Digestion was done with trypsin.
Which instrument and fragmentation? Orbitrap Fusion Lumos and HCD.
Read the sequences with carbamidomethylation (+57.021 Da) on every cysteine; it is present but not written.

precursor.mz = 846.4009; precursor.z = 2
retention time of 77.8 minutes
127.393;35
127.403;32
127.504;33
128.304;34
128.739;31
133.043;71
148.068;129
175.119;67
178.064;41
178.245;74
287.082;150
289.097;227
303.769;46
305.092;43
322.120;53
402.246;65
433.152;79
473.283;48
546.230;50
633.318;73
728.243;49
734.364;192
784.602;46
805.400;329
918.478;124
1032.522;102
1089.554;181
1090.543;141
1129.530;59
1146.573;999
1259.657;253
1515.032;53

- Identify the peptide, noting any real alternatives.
  GSCQIGGNIATCAGGIR
Match confidence: 99%

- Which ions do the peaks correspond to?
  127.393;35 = none
127.403;32 = none
127.504;33 = none
128.304;34 = none
128.739;31 = none
133.043;71 = imm C(cam)
148.068;129 = none
175.119;67 = y1
178.064;41 = none
178.245;74 = none
287.082;150 = b3-18
289.097;227 = internal-CQ
303.769;46 = none
305.092;43 = b3
322.120;53 = none
402.246;65 = y4
433.152;79 = b4
473.283;48 = y5
546.230;50 = b5
633.318;73 = y6
728.243;49 = none
734.364;192 = y7
784.602;46 = none
805.400;329 = y8
918.478;124 = y9
1032.522;102 = y10
1089.554;181 = y11
1090.543;141 = none
1129.530;59 = y12-17
1146.573;999 = y12
1259.657;253 = y13
1515.032;53 = none

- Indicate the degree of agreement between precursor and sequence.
  Since the calculated m/z is 846.4012, the error works out to -0.4 ppm.

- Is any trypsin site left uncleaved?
  No missed cleavages.

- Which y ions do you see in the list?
  y1, y4, y5, y6, y7, y8, y9, y10, y11, y12 and y13.

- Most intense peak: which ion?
  The signal at m/z 1146.573 corresponds to y12, namely the last 12 residues (GGNIATCAGGIR), charge 1+.